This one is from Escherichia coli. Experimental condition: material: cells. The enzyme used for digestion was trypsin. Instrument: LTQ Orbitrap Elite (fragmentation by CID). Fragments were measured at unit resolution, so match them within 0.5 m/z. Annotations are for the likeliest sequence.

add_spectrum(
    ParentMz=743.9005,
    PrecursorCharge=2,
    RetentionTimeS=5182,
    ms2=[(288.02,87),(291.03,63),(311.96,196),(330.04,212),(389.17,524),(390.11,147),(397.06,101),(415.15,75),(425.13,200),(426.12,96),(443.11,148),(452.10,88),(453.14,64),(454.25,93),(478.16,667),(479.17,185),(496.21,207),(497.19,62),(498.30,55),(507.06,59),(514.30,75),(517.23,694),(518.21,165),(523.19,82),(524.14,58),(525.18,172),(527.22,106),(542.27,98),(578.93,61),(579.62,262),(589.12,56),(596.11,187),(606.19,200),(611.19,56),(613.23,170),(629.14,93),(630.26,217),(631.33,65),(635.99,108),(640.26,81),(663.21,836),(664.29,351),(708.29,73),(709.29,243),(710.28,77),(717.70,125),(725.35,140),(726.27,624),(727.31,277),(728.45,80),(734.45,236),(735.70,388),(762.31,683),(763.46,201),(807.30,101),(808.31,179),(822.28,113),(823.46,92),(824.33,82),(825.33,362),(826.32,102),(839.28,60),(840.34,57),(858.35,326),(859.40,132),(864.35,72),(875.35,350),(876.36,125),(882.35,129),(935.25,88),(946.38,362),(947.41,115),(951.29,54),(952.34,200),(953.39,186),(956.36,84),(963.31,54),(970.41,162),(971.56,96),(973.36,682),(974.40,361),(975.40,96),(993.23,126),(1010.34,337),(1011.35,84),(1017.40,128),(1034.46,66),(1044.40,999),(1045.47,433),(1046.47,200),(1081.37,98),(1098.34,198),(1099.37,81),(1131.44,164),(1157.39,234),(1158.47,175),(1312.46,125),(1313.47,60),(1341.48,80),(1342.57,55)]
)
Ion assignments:
- y2+, 288.02
- y3+, 389.17
- y4+, 517.23
- y5+, 630.26
- y7+, 858.35
- y8+, 973.36
- y9+, 1044.40
- y10+, 1157.39
- y11++, 635.99
- b3+, 330.04
- b4+, 443.11
- b5+, 514.30
- b6+, 629.14
- b9+, 970.41
- b10+, 1098.34
- b12+, 1312.46
- y5-NH3+, 613.23
- y8-NH3+, 956.36
- b3-H2O+, 311.96
- b4-H2O+, 425.13
- b5-H2O+, 496.21
- b6-H2O+, 611.19
- b8-H2O+, 839.28
- b9-H2O+, 952.34
- b10-NH3+, 1081.37
- a4+, 415.15
- y3+ M+1, 390.11
- y4+ M+1, 518.21
- y5+ M+1, 631.33
- y7+ M+1, 859.40
- b9+ M+1, 971.56
- y8+ M+1, 974.40
- y9+ M+1, 1045.47
- b10+ M+1, 1099.37
- y10+ M+1, 1158.47
- b12+ M+1, 1313.47
Putative peptide: ESIIADNNIQTLR (confident)
Elemental formula: C62H107N19O23 | Theoretical neutral mass: 1485.7787 Da | Precursor mass error: +5.2 ppm | Bonds covered: 10 of 12 | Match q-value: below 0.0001 | Protein: DNA polymerase III subunit tau (dnaX, P06710) | Organism: Escherichia coli | Order not fixed by the main ion series: E1-S2